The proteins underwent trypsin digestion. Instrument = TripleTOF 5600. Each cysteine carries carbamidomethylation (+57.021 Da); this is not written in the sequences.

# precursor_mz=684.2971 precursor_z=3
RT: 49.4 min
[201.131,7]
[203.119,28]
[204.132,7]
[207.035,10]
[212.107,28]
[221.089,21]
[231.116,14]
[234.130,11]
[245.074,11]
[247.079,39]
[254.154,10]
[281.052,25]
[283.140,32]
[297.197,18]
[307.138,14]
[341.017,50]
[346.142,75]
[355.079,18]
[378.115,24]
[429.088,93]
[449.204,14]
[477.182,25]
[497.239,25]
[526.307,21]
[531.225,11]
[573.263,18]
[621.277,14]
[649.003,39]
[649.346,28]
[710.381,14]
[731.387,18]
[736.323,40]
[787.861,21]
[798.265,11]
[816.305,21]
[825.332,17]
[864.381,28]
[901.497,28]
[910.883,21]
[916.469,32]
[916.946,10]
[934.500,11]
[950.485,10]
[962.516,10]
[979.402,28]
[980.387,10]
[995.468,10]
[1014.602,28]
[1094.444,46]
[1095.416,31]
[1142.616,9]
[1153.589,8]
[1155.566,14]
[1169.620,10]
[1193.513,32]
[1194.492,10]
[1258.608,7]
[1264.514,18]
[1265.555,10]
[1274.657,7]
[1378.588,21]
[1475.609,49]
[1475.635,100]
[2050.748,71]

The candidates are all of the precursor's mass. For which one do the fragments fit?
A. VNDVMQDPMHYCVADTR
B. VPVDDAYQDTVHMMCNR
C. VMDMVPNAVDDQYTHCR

Select C (VMDMVPNAVDDQYTHCR). In terms of matched b and y ions, the counts are 0 for A, 1 for B and 14 for C.

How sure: very strong
Fragment ions:
203.119 → a(2)
231.116 → b(2)
283.140 → int PNA
346.142 → b(3)
378.115 → int MDM
477.182 → b(4)
497.239 → int PNAVD
573.263 → y(4)
736.323 → y(5)
787.861 → y(13)^2
864.381 → y(6)
910.883 → y(15)^2
979.402 → y(7)
1094.444 → y(8)
1193.513 → y(9)
1264.514 → y(10)
1378.588 → y(11)
1475.635 → y(12)